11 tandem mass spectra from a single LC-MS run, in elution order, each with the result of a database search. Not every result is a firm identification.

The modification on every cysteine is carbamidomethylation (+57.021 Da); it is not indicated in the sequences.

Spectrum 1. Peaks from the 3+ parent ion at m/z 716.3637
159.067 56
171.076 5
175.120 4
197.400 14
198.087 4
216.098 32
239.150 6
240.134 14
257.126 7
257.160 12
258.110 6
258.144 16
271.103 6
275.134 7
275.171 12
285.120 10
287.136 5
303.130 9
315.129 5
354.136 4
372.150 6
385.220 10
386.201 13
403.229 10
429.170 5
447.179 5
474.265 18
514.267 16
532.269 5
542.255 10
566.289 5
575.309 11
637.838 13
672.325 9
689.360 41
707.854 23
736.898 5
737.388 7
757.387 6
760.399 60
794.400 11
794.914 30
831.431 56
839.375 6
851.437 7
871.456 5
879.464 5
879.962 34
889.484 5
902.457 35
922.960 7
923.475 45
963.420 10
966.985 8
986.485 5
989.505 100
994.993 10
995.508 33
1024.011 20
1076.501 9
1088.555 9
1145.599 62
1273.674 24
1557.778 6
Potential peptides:
- TGGSSGIDAQKGVSAAANTAQQK [high, 99%]
Cleavages seen: 19 of 22
Order not fixed by the main ion series: T1-G2, A9-Q10, Q22-K23
Peaks accounted for: 198.09 [b3-H2O] | 216.10 [b3] | 257.13 [int QQ] | 257.16 [y2-H2O] | 258.14 [y2-NH3] | 275.13 [a4] | 275.17 [y2] | 285.12 [b4-H2O] | 287.14 [int ANT] | 303.13 [b4] | 315.13 [int DAQ] | 372.15 [b5-H2O] | 385.22 [y3-H2O] | 386.20 [y3-NH3] | 403.23 [y3] | 429.17 [b6-H2O] | 447.18 [b6] | 474.27 [y4] | 542.26 [b7-H2O] | 575.31 [y5] | 672.33 [y6-NH3] | 689.36 [y6] | 736.90 [y15++] | 760.40 [y7] | 794.40 [y16++] | 831.43 [y8] | 879.46 [y18++] | 902.46 [y9] | 922.96 [y19++] | 986.49 [y21-NH3++] | 989.51 [y10] | 994.99 [y21++] | 1088.56 [y11] | 1145.60 [y12] | 1273.67 [y13]

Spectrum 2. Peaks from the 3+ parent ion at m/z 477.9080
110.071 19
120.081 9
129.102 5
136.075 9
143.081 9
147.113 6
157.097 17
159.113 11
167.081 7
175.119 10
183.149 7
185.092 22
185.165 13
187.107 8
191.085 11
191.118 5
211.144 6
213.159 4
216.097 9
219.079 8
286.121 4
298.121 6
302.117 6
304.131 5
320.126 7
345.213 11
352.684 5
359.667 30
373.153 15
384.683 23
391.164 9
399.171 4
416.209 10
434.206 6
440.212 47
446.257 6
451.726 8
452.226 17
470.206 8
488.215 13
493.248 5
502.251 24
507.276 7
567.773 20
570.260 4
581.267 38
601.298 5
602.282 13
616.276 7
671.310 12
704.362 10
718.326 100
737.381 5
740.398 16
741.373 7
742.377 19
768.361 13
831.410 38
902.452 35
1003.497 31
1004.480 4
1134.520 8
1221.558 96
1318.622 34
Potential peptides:
- IPSMTAIHENYR [high, 99%]
Cleavages seen: 10 of 11
Order not fixed by the main ion series: N10-Y11
Peaks accounted for: 110.07 [H immonium] | 136.08 [Y immonium] | 157.10 [int PS-CO] | 167.08 [int PS-H2O] | 175.12 [y1] | 183.15 [a2] | 185.09 [int PS] | 191.09 [int SM-CO] | 211.14 [b2] | 219.08 [int SM] | 286.12 [int MTA-H2O] | 302.12 [int SMT-H2O] | 304.13 [int MTA] | 320.13 [int SMT] | 359.67 [y5++] | 391.16 [int SMTA] | 416.21 [y6++] | 440.21 [y11+++] | 451.73 [y7++] | 452.23 [y3] | 488.22 [int PSMTA] | 493.25 [y8-H2O++] | 502.25 [y8++] | 567.77 [y9++] | 581.27 [y4] | 601.30 [b6] | 602.28 [y10-H2O++] | 718.33 [y5] | 831.41 [y6] | 902.45 [y7] | 1003.50 [y8] | 1221.56 [y10] | 1318.62 [y11]

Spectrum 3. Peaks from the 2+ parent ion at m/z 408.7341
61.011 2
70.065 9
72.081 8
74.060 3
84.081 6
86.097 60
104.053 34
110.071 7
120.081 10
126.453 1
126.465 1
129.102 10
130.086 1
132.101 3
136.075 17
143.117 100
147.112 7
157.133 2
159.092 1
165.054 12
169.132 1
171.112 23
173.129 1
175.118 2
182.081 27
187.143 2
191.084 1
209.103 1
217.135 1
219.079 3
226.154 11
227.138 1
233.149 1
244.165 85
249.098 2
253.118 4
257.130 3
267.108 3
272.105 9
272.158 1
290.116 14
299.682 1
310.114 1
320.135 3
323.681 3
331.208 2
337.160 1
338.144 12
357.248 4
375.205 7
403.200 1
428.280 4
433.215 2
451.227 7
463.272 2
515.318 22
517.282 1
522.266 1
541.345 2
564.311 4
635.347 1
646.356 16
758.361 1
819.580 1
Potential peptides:
- GLMSAIPK [fairly high, 90%]
Cleavages seen: 6 of 7
Order not fixed by the main ion series: G1-L2
Peaks accounted for: 70.07 [P immonium] | 84.08 [K-NH3 immonium] | 86.10 [L/I immonium] | 104.05 [M immonium] | 129.10 [y1-H2O] | 130.09 [y1-NH3] | 143.12 [a2] | 147.11 [y1] | 171.11 [b2] | 191.08 [int MS-CO] | 219.08 [int MS] | 226.15 [y2-H2O] | 227.14 [y2-NH3] | 244.17 [y2] | 272.11 [int MSA-H2O] | 272.16 [int SAI] | 290.12 [int MSA] | 323.68 [y6++] | 357.25 [y3] | 403.20 [int LMSA] | 428.28 [y4] | 515.32 [y5] | 646.36 [y6]

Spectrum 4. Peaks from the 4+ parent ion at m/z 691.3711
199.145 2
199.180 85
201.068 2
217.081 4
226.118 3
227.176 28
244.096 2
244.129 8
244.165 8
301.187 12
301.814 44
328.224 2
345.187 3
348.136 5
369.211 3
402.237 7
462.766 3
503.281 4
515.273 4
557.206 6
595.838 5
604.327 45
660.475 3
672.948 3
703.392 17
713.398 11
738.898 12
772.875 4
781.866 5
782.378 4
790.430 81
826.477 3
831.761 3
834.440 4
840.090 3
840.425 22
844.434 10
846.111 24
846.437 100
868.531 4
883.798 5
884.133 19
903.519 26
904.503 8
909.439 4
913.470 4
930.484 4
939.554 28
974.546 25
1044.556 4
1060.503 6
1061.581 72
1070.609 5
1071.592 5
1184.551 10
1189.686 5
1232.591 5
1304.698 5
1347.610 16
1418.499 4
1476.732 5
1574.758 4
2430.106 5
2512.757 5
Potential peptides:
- IITSRPVTAMSETADKSAISVTTTGPK [high, 99%]
Cleavages seen: 19 of 26
Order not fixed by the main ion series: S4-T8, S11-E12, T13-A14, P26-K27
Peaks accounted for: 199.18 [a2] | 217.08 [int SE] | 227.18 [b2] | 244.13 [int DK] | 244.17 [y2] | 301.19 [y3] | 328.22 [b3] | 345.19 [int TSR] | 369.21 [int PVTA] | 402.24 [y4] | 503.28 [y5] | 604.33 [y6] | 703.39 [y7] | 738.90 [y15++] | 790.43 [y8] | 840.43 [b25+++] | 846.11 [y25+++] | 868.53 [b8] | 883.80 [y26+++] | 903.52 [y9] | 930.48 [b18++] | 939.55 [b9] | 974.55 [y10] | 1044.56 [y11-NH3] | 1061.58 [y11] | 1070.61 [b10] | 1189.69 [y12] | 1304.70 [y13]

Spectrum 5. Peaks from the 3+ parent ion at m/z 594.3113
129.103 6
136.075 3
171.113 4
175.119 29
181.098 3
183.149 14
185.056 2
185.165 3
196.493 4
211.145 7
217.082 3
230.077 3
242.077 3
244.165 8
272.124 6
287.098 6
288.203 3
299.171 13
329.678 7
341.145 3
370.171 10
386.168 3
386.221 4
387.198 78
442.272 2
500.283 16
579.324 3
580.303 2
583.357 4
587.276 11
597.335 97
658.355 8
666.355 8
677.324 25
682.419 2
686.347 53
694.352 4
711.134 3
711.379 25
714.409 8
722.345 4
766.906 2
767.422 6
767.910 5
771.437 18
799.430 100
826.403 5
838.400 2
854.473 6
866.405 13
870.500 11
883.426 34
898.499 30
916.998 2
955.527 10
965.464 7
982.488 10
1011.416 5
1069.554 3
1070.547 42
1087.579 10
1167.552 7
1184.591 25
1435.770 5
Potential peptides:
- SEVRDVIVGDNPLPDR [high, 99%]
Cleavages seen: 11 of 15
Order not fixed by the main ion series: S1-E2, V3-D5, P14-D15
Peaks accounted for: 175.12 [y1] | 183.15 [int PL-CO] | 211.15 [int PL] | 217.08 [b2] | 230.08 [int DN] | 272.12 [int VGD] | 287.10 [int GDN] | 299.17 [y5++] | 370.17 [y3-NH3] | 386.17 [int VGDN] | 387.20 [y3] | 500.28 [y4] | 579.32 [y5-H2O] | 580.30 [y5-NH3] | 587.28 [b5] | 597.34 [y5] | 658.36 [a6] | 686.35 [b6] | 694.35 [y6-NH3] | 711.38 [y6] | 771.44 [a7] | 799.43 [b7] | 826.40 [y7] | 866.41 [y8-NH3] | 870.50 [a8] | 883.43 [y8] | 898.50 [b8] | 955.53 [b9] | 965.46 [y9-NH3] | 982.49 [y9] | 1070.55 [b10] | 1184.59 [b11]

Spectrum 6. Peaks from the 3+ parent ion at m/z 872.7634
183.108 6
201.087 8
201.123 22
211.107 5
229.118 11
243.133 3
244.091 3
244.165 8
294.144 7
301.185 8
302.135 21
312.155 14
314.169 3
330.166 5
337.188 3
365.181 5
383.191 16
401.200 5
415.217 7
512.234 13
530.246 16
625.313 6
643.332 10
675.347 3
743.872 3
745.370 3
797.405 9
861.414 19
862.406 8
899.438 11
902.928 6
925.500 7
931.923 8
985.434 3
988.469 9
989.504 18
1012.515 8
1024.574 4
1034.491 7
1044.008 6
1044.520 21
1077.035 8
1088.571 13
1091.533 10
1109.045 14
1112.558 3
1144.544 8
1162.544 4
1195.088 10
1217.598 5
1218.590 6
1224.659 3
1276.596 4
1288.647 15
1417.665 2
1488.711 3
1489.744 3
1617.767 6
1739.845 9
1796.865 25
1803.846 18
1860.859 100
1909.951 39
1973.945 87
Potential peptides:
- EVTAEILGGEEAEAEVKGENM[Oxidation]LGPK [high, 99%]
Cleavages seen: 17 of 24
Order not fixed by the main ion series: E1-V2, G9-E10, A12-E13, G18-E19, N20-L22, P24-K25
Peaks accounted for: 201.09 [int AE] | 201.12 [a2] | 211.11 [b2-H2O] | 229.12 [b2] | 243.13 [int EI] | 244.09 [int EN] | 244.17 [y2] | 301.19 [y3] | 302.14 [int TAE] | 312.16 [b3-H2O] | 314.17 [int AEI] | 330.17 [b3] | 383.19 [b4-H2O] | 401.20 [b4] | 415.22 [int TAEI] | 512.23 [b5-H2O] | 530.25 [b5] | 625.31 [b6-H2O] | 643.33 [b6] | 675.35 [y6] | 861.41 [y8] | 989.50 [y9] | 1024.57 [y10-CH4SO] | 1044.01 [y20++] | 1088.57 [y10] | 1217.60 [y11] | 1224.66 [y12-CH4SO] | 1288.65 [y12] | 1488.71 [y14] | 1617.77 [y15] | 1739.85 [y17-CH4SO] | 1796.87 [y18-CH4SO] | 1803.85 [y17] | 1860.86 [y18] | 1909.95 [y19-CH4SO] | 1973.95 [y19]

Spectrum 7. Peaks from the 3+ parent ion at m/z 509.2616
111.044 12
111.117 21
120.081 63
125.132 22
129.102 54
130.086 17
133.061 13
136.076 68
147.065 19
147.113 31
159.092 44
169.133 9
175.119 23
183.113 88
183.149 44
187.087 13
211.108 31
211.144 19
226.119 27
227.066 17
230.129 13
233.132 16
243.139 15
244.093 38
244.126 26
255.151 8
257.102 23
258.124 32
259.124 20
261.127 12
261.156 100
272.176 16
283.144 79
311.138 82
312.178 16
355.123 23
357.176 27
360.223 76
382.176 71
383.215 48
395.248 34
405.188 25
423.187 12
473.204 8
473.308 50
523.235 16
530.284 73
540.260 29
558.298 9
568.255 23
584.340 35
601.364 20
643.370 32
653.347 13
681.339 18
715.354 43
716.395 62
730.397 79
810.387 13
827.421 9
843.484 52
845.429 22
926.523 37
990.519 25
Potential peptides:
- YFAWLEDQLVNK [high, 99%]
Cleavages seen: 10 of 11
Order not fixed by the main ion series: Y1-F2
Peaks accounted for: 120.08 [F immonium] | 129.10 [y1-H2O] | 130.09 [y1-NH3] | 136.08 [Y immonium] | 147.11 [y1] | 159.09 [W immonium] | 230.13 [int AW-CO] | 244.09 [int DQ] | 244.13 [y2-NH3] | 258.12 [int AW] | 261.16 [y2] | 283.14 [a2] | 311.14 [b2] | 357.18 [int DQL] | 360.22 [y3] | 382.18 [b3] | 473.31 [y4] | 540.26 [a4] | 568.26 [b4] | 584.34 [y5-NH3] | 601.36 [y5] | 653.35 [a5] | 681.34 [b5] | 716.40 [y6] | 810.39 [b6] | 827.42 [y7-H2O] | 845.43 [y7]

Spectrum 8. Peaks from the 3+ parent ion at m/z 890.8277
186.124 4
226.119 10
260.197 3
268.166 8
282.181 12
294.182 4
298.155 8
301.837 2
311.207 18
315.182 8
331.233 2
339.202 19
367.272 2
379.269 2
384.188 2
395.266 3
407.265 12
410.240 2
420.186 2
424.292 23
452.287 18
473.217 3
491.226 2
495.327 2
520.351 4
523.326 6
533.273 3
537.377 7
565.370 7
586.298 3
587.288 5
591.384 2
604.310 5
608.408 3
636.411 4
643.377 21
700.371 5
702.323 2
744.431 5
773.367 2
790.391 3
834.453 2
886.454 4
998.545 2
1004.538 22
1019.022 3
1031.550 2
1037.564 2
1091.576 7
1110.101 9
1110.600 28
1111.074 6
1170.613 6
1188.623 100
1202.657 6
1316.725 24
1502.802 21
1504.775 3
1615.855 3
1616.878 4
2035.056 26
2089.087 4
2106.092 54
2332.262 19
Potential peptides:
- LGPALLAGNTFIWKPSPYTPNTALK [high, 99%]
Cleavages seen: 14 of 24
Order not fixed by the main ion series: L1-P3, G8-I12, P17-Y18, P20-T22, L24-K25
Peaks accounted for: 226.12 [int GPA] | 260.20 [y2] | 268.17 [b3] | 282.18 [int PAL] | 311.21 [a4] | 315.18 [int WK] | 331.23 [y3] | 339.20 [b4] | 384.19 [int PNTA] | 395.27 [int PALL] | 410.24 [int KPSP] | 420.19 [int GNTF] | 424.29 [a5] | 452.29 [b5] | 523.33 [int PALLAG] | 537.38 [a6] | 565.37 [b6] | 586.30 [y11-NH3++] | 608.41 [a7] | 636.41 [b7] | 643.38 [y6] | 744.43 [y7] | 1004.54 [y9] | 1037.56 [b11-H2O] | 1091.58 [y10] | 1110.10 [y20++] | 1170.61 [b22++] | 1188.62 [y11] | 1316.73 [y12] | 1502.80 [y13] | 2035.06 [y18] | 2089.09 [y19-NH3] | 2106.09 [y19] | 2332.26 [y21]

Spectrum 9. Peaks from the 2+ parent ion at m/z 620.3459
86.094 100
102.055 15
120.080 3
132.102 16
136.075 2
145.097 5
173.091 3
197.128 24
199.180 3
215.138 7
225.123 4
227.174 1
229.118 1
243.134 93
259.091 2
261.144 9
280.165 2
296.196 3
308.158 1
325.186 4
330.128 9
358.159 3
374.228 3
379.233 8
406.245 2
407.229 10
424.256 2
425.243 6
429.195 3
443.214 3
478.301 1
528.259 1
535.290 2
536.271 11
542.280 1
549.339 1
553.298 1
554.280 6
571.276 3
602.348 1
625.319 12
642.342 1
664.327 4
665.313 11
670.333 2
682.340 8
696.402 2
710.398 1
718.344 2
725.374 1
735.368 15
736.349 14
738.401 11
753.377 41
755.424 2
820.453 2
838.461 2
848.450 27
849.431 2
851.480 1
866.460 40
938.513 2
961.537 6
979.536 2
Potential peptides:
- QPVVEEALIEL [high, 99%]
Cleavages seen: 8 of 10
Order not fixed by the main ion series: Q1-V3
Peaks accounted for: 102.06 [E immonium] | 132.10 [y1] | 197.13 [int PV] | 199.18 [int LI-CO] | 227.17 [int LI] | 229.12 [int VE] | 243.13 [y2-H2O] | 259.09 [int EE] | 261.14 [y2] | 296.20 [int PVV] | 308.16 [b3-NH3] | 325.19 [b3] | 330.13 [int EEA] | 358.16 [int VEE] | 374.23 [y3] | 406.25 [b4-H2O] | 407.23 [b4-NH3] | 424.26 [b4] | 429.20 [int VEEA] | 443.21 [int EEAL] | 535.29 [b5-H2O] | 536.27 [b5-NH3] | 553.30 [b5] | 554.28 [int PVVEE] | 625.32 [int PVVEEA] | 664.33 [b6-H2O] | 665.31 [b6-NH3] | 682.34 [b6] | 735.37 [b7-H2O] | 736.35 [b7-NH3] | 753.38 [b7] | 838.46 [a8] | 848.45 [b8-H2O] | 849.43 [b8-NH3] | 866.46 [b8] | 961.54 [b9-H2O] | 979.54 [b9]

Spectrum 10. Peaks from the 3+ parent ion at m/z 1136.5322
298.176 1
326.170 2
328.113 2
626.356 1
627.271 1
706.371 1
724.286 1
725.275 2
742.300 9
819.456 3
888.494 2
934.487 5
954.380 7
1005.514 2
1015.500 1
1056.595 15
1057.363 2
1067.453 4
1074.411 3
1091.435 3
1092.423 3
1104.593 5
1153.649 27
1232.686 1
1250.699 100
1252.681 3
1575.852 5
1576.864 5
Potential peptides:
- NLNFDNDEEPDATNQDPDIPPPAETLIDAVK [low, 60%]
- anything else [low, 40%]
Peaks accounted for: 326.17 [int PDI] | 328.11 [int DPD] | 627.27 [int PDATNQ] | 888.49 [y8] | 1056.60 [y10] | 1074.41 [b9-NH3] | 1091.44 [b9] | 1153.65 [y11] | 1232.69 [y12-H2O] | 1250.70 [y12] | 1575.85 [y15] | 1576.86 [y15 iso1]

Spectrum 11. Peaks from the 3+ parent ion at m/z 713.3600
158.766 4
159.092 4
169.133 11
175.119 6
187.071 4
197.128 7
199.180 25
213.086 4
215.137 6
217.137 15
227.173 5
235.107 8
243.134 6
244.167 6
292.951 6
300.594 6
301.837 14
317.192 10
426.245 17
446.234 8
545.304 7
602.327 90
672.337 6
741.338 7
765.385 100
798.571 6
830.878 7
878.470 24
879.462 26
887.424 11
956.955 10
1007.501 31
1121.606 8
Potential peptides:
- IMTNDIAQMLEIYGVEAAR [high, 98%]
Cleavages seen: 9 of 18
Order not fixed by the main ion series: I1-Q8, M9-L10
Peaks accounted for: 175.12 [y1] | 215.14 [int LE-CO] | 217.14 [a2] | 243.13 [int LE] | 317.19 [y3] | 446.23 [y4] | 545.30 [y5] | 602.33 [y6] | 765.39 [y7] | 878.47 [y8] | 887.42 [b8] | 1007.50 [y9]

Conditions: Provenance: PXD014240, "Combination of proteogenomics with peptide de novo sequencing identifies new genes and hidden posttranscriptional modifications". Species sampled: Sordaria macrospora. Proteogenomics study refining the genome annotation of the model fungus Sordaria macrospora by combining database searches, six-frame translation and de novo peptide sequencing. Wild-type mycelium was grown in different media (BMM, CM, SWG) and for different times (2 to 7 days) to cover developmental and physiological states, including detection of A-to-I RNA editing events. Sample details: strain: R19027 (wild type); genotype: wild type; genome: PRJNA391581; material: mycelium; time: 7 days; medium: BMM liquid medium; method: trypsin digestion, pH 8. Cleaved with trypsin.